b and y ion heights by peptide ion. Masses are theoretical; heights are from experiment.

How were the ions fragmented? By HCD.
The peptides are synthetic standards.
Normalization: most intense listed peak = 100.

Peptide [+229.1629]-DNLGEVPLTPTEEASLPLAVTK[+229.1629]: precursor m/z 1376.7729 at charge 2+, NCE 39
1896.089;2.0 y16
1685.952;1.0 y14
1584.905;5.0 y13
1386.804;1.0 y11
1257.762;2.0 y10
1168.641;9.0 b9
1128.719;3.0 y9
1067.593;9.0 b8
1057.682;5.0 y8
970.650;6.0 y7
954.509;4.0 b7
857.566;33.0 y6
857.457;39.0 b6
760.513;1.0 y5
758.388;100.0 b5
647.429;13.0 y4
629.346;14.0 b4
576.392;12.0 y3
572.324;13.0 b3
477.323;25.0 y2
459.240;15.0 b2
376.276;16.0 y1
345.197;11.0 b1

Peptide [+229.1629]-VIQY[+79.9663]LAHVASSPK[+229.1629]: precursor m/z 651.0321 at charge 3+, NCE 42
997.532;69.0 b6
954.557;5.0 y7
926.495;49.0 b5
817.498;30.0 y6
813.411;56.0 b4
718.430;71.0 y5
647.393;39.0 y4
617.333;4.0 b8(2+)
570.381;62.0 b3
567.799;23.0 b7(2+)
560.361;23.0 y3
473.328;100.0 y2
442.323;32.0 b2
376.276;34.0 y1
329.239;33.0 b1

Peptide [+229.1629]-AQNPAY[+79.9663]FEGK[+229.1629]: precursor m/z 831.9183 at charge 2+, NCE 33
1287.561;2.0 b9
1234.571;8.0 y8
1230.539;7.0 b8
1120.528;34.0 y7
1101.497;4.0 b7
1023.475;3.0 y6
954.428;9.0 b6
952.438;8.0 y5
711.399;14.0 b5
709.408;20.0 y4
640.362;5.0 b4
562.340;15.0 y3
560.768;7.0 y7(2+)
543.309;100.0 b3
433.297;63.0 y2
429.266;66.0 b2
376.276;20.0 y1
301.207;53.0 b1

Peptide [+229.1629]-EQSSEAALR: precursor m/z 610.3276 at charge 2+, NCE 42
932.452;40.0 b7
861.415;76.0 b6
790.378;65.0 b5
733.384;16.0 y7
661.335;21.0 b4
646.352;8.0 y6
574.303;20.0 b3
559.320;5.0 y5
487.271;17.0 b2
430.277;40.0 y4
359.213;29.0 b1
288.203;7.0 y2
175.119;100.0 y1

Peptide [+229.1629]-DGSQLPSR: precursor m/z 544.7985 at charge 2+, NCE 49
744.400;46.0 y7
730.393;5.0 b5
687.378;2.0 y6
617.309;47.0 b4
489.251;34.0 b3
472.288;10.0 y4
402.219;11.0 b2
359.204;34.0 y3
345.197;100.0 b1
344.193;4.0 y6(2+)
262.151;4.0 y2
175.119;72.0 y1